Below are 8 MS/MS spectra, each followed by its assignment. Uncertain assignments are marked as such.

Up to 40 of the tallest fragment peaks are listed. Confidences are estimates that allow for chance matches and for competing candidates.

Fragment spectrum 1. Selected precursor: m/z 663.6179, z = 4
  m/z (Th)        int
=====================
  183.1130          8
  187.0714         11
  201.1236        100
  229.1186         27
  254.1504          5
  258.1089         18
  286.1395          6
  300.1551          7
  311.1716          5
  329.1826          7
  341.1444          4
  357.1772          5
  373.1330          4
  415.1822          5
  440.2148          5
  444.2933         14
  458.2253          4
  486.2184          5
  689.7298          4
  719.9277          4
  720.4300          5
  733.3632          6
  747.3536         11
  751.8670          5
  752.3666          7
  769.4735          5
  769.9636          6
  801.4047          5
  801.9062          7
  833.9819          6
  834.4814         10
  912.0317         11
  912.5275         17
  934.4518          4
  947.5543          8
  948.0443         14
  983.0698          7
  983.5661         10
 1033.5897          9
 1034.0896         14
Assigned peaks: 444.2933 = y4, 769.4735 = y7, 720.4300 = y13^2, 769.9636 = y14^2, 834.4814 = y15^2, 912.5275 = y17^2, 948.0443 = y18^2, 983.5661 = y19^2, 1034.0896 = y20^2, 689.7298 = y20^3, 229.1186 = b2, 300.1551 = b3, 415.1822 = b4, 486.2184 = b5, 201.1236 = a2, 458.2253 = a5, 187.0714 = AD internal, 258.1089 = ADA internal, 286.1395 = DAV internal, 357.1772 = ADAV internal
Hits: {"DIADAVTAAGVEVAKSEVRLPN[Deamidated]GVLR": "40%"}

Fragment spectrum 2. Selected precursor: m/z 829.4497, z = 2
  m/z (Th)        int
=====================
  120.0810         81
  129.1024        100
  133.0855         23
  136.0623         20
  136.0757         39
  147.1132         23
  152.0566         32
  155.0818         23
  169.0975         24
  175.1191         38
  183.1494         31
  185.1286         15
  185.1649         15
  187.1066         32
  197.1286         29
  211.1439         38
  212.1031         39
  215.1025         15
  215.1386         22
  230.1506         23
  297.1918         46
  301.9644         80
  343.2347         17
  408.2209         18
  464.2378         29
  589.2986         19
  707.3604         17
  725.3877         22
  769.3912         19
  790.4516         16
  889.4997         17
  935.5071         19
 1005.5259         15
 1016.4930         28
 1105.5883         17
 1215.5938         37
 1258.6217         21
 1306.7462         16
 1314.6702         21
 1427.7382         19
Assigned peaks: 175.1191 = y1, 1016.4930 = y9, 1215.5938 = y11, 1314.6702 = y12, 1427.7382 = y13, 230.1506 = b2, 343.2347 = b3, 464.2378 = y8-H2O^2
Hits: {"TKIVAQAQAEIEAER as its M+1 isotope": "75%"}

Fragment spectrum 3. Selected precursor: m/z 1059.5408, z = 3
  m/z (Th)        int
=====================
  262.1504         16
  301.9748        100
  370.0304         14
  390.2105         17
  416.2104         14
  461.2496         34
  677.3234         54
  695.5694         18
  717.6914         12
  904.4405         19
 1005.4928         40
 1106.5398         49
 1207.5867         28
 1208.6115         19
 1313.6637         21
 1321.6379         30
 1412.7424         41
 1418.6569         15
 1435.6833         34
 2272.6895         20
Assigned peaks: 262.1504 = y2, 390.2105 = y3, 461.2496 = y4, 677.3234 = y6, 904.4405 = y8, 1005.4928 = y9, 1106.5398 = y10, 1207.5867 = y11, 1321.6379 = y12, 1435.6833 = y13, 416.2104 = b5, 1313.6637 = b13, 1412.7424 = b14, 1418.6569 = y13-NH3
Hits: {"SSLGAIQNRLDSAVTNLNNTTTNLSEAQSR as its M+1 isotope": "90%"}
Chemical formula: C128H219N43O51; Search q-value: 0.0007; Residues whose order the peaks leave open: S1-A5, I6-A13, T15-L17, N23-L24, S25-E26, S29-R30

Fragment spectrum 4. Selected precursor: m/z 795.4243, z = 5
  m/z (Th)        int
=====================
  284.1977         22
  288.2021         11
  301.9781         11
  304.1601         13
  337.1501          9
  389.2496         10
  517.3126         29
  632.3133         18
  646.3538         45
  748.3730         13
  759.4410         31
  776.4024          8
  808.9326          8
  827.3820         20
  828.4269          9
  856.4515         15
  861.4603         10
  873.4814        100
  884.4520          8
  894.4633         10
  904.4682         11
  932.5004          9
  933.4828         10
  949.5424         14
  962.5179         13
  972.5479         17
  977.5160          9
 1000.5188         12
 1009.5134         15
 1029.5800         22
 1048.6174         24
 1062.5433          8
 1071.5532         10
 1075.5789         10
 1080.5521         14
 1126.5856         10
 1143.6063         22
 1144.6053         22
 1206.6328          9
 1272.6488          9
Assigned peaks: 288.2021 = y2, 389.2496 = y3, 517.3126 = y4, 646.3538 = y5, 759.4410 = y6, 873.4814 = y7, 972.5479 = y8, 1029.5800 = y9, 1143.6063 = y10, 1272.6488 = y11, 284.1977 = b3, 856.4515 = y7-NH3, 1126.5856 = y10-NH3, 1144.6053 = y10 13C
Hits: {"VALYGIDYLMKDKLAQFTSLQADLENGVNLEQTIR as its M+3 isotope": "85%"}
Chemical formula: C177H285N45O56S; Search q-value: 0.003; Residues whose order the peaks leave open: V1-L3, Y4-L24, I34-R35

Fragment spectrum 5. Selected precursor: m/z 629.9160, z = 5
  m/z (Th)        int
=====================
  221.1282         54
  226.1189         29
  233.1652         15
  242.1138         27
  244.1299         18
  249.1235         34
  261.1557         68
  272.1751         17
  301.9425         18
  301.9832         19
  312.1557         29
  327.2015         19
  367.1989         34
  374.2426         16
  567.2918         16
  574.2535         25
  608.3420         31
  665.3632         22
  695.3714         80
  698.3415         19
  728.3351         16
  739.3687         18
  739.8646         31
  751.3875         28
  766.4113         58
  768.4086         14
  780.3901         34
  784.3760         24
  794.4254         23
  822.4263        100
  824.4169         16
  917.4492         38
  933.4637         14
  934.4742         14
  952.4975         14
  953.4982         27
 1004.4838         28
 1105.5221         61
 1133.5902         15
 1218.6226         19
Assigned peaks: 261.1557 = y2, 374.2426 = y3, 665.3632 = y6, 780.3901 = y7, 917.4492 = y8, 1004.4838 = y9, 1105.5221 = y10, 1218.6226 = y11, 739.3687 = y14^2, 824.4169 = y16^2, 751.3875 = b6, 822.4263 = b7, 1133.5902 = b10, 567.2918 = b10^2, 698.3415 = b12^2, 784.3760 = b14^2, 244.1299 = y2-NH3, 739.8646 = b13-H2O^2, 794.4254 = a7, 312.1557 = PVD internal, 574.2535 = PVDFD internal
Hits: {"LENRTHAPVDFDTAVASTITSHDAGYINK as its M+2 isotope": "99%"}
Chemical formula: C136H211N39O47; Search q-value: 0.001; Residues whose order the peaks leave open: L1-H6, P8-D10, F11-D12, A16-T18, A24-Y26, N28-K29

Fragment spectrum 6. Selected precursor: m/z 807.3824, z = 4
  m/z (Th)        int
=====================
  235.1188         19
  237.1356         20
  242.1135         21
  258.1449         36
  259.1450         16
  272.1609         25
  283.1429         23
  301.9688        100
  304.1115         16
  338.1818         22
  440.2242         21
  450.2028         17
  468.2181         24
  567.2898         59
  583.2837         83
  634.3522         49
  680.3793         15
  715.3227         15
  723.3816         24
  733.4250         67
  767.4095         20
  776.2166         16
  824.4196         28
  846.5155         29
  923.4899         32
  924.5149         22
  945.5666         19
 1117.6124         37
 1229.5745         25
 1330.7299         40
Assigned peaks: 583.2837 = y5, 258.1449 = b3, 767.4095 = b8, 824.4196 = b9, 923.4899 = b10, 283.1429 = y5-H2O^2, 272.1609 = VTA internal, 304.1115 = SDT internal, 338.1818 = THV internal
Hits: {"SIGATTHVGVTASSDTFYPGQERYDTYSGR as its M+3 isotope": "50%", "SIGATTHVGVTASSDTFYPGQ[Deamidated]ERYDTYSGR as its M+2 isotope": "10%"}
Deamidation and a 13C precursor both add about 1 Da.

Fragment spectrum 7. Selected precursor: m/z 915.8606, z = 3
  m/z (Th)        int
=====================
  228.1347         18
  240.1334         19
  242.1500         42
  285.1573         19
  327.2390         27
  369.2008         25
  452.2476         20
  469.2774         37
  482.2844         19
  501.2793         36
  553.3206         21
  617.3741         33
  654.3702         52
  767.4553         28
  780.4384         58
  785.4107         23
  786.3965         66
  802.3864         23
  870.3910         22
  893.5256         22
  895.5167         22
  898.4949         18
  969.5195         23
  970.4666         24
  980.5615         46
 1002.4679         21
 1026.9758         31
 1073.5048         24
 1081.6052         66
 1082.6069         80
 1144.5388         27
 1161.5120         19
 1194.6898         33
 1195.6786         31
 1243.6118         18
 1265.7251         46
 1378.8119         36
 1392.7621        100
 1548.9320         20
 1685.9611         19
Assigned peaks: 617.3741 = y6, 780.4384 = y7, 893.5256 = y8, 980.5615 = y9, 1081.6052 = y10, 1194.6898 = y11, 1265.7251 = y12, 1378.8119 = y13, 1548.9320 = y15, 1685.9611 = y16, 1195.6786 = y22^2, 242.1500 = b3, 469.2774 = b5, 452.2476 = b5-NH3, 285.1573 = GIN internal, 1082.6069 = y10 13C
Hits: {"IAGINIPDHKHAVIALTSIYGVGKTR as its M+1 isotope": "99%"}
Chemical formula: C124H206N36O34; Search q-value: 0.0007; Residues whose order the peaks leave open: I1-G3, I6-K10, A12-V13, G21-R26

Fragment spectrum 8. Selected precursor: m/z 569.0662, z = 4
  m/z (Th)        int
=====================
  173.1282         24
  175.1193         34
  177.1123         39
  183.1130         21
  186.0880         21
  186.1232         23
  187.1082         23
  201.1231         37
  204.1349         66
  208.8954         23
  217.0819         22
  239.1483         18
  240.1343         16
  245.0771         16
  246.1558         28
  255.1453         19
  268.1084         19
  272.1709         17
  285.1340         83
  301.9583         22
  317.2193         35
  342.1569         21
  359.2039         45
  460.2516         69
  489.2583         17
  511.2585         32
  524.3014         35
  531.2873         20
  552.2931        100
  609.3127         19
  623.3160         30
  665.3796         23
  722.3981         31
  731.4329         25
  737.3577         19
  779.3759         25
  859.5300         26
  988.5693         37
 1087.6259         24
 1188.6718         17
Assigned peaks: 204.1349 = y2, 317.2193 = y3, 731.4329 = y7, 859.5300 = y8, 988.5693 = y9, 1087.6259 = y10, 1188.6718 = y11, 285.1340 = b2, 342.1569 = b3, 552.2931 = b5, 665.3796 = b6, 722.3981 = b7, 186.1232 = y2-H2O, 187.1082 = y2-NH3, 524.3014 = a5, 173.1282 = TV-CO internal, 183.1130 = TV-H2O internal, 186.0880 = GAG internal, 201.1231 = TV internal
Hits: {"FHGPIIGAGAYTVEKAETLIGK as its M+1 isotope": "99%"}
Chemical formula: C105H166N26O30; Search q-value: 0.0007; Residues whose order the peaks leave open: F1-H2, P4-I5, A8-Y11, A16-L19, G21-K22

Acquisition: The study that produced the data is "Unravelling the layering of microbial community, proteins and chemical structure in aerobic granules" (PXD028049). The digesting enzyme was trypsin. Mass spectrometer used: Q Exactive HF.